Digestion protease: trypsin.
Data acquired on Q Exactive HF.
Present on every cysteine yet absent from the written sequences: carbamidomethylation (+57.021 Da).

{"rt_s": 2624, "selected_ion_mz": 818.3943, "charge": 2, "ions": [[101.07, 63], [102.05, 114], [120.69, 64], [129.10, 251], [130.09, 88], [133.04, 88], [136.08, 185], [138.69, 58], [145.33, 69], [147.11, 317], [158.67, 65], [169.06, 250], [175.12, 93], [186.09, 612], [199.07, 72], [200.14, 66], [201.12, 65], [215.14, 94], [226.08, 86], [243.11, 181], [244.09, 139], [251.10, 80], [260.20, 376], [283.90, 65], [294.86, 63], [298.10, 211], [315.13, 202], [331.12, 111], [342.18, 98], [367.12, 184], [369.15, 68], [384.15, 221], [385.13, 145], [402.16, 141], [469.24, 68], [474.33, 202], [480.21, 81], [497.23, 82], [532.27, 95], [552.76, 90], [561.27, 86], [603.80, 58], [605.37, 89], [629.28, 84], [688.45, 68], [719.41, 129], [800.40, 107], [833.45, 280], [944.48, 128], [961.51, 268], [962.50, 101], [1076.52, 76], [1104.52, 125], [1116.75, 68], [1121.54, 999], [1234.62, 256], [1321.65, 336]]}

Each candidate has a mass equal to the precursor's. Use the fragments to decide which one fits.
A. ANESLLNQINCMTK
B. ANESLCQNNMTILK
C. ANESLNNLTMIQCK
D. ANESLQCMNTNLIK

Select B (ANESLCQNNMTILK). b and y ions that find a matching peak: 8 for A, 14 for B, 9 for C and 10 for D.

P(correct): 99%
Ion assignments: 1121.54 -> y9, 186.09 -> b2, 260.20 -> y2, 1321.65 -> y11, 147.11 -> y1, 833.45 -> y7, 961.51 -> y8, 1234.62 -> y10, 129.10 -> y1-H2O, 169.06 -> b2-NH3, 384.15 -> b4-H2O, 298.10 -> b3-NH3, 315.13 -> b3, 474.33 -> y4, 243.11 -> QN internal, 385.13 -> b4-NH3, 402.16 -> b4, 244.09 -> NE internal, 719.41 -> y6, 944.48 -> y8-NH3, 1104.52 -> y9-NH3, 102.05 -> Imm-E, 331.12 -> NES internal, 215.14 -> TI internal, 552.76 -> y9-NH3^2+, 605.37 -> y5, 133.04 -> Imm-C(cam), 130.09 -> y1-NH3, 561.27 -> y9^2+, 226.08 -> NE-H2O internal, 497.23 -> b5-H2O, 201.12 -> SL internal, 101.07 -> Imm-Q